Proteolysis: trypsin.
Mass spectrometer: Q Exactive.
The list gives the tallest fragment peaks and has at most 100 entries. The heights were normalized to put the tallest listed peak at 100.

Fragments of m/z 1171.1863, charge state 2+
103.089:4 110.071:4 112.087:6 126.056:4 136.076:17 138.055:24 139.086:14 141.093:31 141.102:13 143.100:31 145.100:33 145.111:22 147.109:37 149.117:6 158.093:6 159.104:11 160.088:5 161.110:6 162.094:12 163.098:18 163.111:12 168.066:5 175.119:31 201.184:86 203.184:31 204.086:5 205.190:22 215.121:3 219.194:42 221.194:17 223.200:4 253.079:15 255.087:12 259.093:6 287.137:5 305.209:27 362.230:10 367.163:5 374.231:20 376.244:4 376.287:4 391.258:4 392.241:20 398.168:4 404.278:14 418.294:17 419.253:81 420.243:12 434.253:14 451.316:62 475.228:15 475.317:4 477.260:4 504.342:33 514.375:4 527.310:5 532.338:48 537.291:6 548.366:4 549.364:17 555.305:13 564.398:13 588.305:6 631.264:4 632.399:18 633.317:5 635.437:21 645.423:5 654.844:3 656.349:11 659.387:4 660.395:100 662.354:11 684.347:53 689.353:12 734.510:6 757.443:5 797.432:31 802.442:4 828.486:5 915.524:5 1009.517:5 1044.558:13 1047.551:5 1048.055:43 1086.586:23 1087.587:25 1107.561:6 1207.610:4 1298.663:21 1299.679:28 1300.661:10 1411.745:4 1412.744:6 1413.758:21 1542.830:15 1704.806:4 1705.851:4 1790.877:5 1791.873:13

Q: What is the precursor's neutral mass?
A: A neutral mass of 2340.358 Da follows from (m/z − 1.00728) × 2.

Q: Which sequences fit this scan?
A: [iTRAQ8plex]-NLQPASEYTVSLVAIK[iTRAQ8plex], probability 0.99

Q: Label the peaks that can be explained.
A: 136.076 (Imm-Y); 305.209 (cleaved tag); 391.258 (a1); 419.253 (b1); 451.316 (y1); 504.342 (a2); 532.338 (b2); 564.398 (y2); 632.399 (a3); 635.437 (y3); 660.395 (b3); 734.510 (y4); 757.443 (b4); 828.486 (b5); 915.524 (b6); 1044.558 (b7); 1207.610 (b8)

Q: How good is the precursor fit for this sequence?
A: Using the theoretical m/z of 1171.1830, one obtains an error of +2.8 ppm.